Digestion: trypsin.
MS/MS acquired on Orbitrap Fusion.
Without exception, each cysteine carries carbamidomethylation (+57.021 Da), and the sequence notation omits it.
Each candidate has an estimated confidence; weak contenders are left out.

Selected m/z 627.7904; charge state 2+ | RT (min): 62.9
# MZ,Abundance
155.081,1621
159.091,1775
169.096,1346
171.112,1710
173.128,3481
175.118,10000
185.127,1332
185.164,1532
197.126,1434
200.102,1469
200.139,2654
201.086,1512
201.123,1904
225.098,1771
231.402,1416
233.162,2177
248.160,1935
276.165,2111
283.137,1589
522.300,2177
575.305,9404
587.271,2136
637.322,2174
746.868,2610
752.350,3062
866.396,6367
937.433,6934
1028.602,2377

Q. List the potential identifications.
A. LGM(ox)ANDDFVTR
Conf.: 99%

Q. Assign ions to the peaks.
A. 175.12: y1, 276.17: y2, 522.30: y4, 637.32: y5, 752.35: y6, 866.40: y7, 937.43: y8, 171.11: b2, 173.13: int. VT-CO, 201.12: int. VT

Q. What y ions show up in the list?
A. y1, y2, y4, y5, y6, y7 and y8.